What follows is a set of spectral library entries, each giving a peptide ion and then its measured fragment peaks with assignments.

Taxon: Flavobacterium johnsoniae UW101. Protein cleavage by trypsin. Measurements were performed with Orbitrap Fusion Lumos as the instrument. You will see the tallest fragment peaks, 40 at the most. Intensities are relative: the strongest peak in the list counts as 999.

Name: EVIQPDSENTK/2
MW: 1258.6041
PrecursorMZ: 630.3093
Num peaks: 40
129.10 96 y1-H2O+
130.09 57 y1-NH3+
131.12 52
136.08 95
147.11 53 y1+
179.04 31
183.11 48
185.07 139
201.12 229 a2+
207.11 43
211.11 64 b2-H2O+
215.14 84
225.12 60
229.12 295 b2+
242.15 183 int IQ
262.52 33
296.20 32
324.19 88 b3-H2O+
342.20 52 b3+
350.13 129
362.20 82 y3+
408.93 31
430.28 33
436.12 36
450.71 98 y8-H2O++
457.90 36
489.27 53
502.17 41
578.28 95 y5+
609.33 64
693.31 80
742.74 37
771.37 126
772.35 66 y7-H2O+
776.37 39
790.36 999 y7+
839.40 33
900.41 58 y8-H2O+
901.39 229 y8-NH3+
1031.50 91 y9+
ID confidence: firm, 99%

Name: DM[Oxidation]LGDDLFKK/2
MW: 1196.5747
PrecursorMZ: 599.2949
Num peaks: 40
120.08 100 imm(F)
129.10 597 y1-H2O+
136.08 82
147.11 218 y1+
171.08 217
171.11 78 int LG
175.12 154
182.04 728
199.07 198 b2-CH4SO+
201.12 162 int DL-CO
229.12 173 int DL
242.19 110
246.04 255
263.07 882 b2+
275.21 259 y2+
276.17 128 int FK
312.16 104 b3-CH4SO+
330.13 148
343.16 95
369.20 186
401.17 125 int LGDD
422.28 165 y3+
468.27 311 y8++
535.36 110 y4+
548.24 96
558.79 97
567.30 273 parent-CH4SO++
581.35 181
611.36 85
650.39 183 y5+
691.37 81
752.39 95
755.37 104
785.45 607
790.43 101
794.46 107
822.44 941 y7+
847.95 133
923.51 148
935.52 999 y8+
ID confidence: firm, 99%